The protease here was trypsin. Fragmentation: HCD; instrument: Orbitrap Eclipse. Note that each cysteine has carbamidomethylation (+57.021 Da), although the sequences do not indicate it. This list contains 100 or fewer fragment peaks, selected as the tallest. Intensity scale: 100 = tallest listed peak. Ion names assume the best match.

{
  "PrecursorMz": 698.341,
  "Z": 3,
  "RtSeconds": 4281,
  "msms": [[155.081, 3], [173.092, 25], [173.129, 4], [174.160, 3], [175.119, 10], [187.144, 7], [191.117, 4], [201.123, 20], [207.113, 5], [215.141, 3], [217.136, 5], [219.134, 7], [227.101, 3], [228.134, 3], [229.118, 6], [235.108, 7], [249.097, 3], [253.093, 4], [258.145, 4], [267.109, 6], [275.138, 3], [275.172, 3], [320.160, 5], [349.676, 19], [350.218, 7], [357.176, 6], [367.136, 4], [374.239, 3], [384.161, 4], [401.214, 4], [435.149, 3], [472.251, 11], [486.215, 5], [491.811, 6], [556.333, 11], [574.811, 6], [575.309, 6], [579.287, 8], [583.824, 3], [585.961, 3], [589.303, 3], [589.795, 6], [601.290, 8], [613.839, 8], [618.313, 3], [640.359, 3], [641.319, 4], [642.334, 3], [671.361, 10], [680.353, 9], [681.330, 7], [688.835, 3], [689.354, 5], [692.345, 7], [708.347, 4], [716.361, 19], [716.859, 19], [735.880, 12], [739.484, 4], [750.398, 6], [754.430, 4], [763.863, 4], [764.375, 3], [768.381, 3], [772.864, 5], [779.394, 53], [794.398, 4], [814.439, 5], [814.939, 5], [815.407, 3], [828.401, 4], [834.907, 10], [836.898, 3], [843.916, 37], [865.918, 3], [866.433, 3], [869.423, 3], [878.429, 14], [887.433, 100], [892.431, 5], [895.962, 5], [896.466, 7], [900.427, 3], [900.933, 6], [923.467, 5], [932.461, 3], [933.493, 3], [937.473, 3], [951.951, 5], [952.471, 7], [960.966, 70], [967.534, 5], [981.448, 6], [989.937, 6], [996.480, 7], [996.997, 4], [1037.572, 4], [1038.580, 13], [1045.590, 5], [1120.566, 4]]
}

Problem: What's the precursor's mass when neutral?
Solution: The calculation (m/z − 1.00728) × 3 returns 2092.001 Da.

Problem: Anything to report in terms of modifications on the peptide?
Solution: Modifications to report: none.

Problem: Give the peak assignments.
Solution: {"y_1+ +R": 175.119, "y_7+": 739.484, "y_9++ +SR": 491.811, "y_10++ +E": 556.333, "y_11++ +D": 613.839, "y_12++ +D": 671.361, "y_13++ +E": 735.880, "y_14++ +S": 779.394, "y_15++ +E": 843.916, "y_16++ +S": 887.433, "y_17++ +F": 960.966, "y_18++ +A": 996.480, "b_2+ +TA": 173.092, "b_3+ +F": 320.160, "y_15-H2O++": 834.907, "y_16-H2O++": 878.429, "b_2-H2O+": 155.081, "int. FS-CO": 207.113, "int. FS": 235.108}

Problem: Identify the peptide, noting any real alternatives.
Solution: TAFSESEDDESRPAVALIR (prob. 0.99)

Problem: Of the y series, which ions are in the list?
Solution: y1, y7, y9, y10, y11, y12, y13, y14, y15, y16, y17 and y18.

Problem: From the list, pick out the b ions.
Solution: b2 and b3.

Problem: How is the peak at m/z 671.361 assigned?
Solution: The peak at m/z 671.361 is y_12++: the last 12 residues (DDESRPAVALIR), charge 2+.

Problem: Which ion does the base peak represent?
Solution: The annotation at m/z 887.433 is y_16++, which stands for the last 16 residues (SESEDDESRPAVALIR), charge 2+.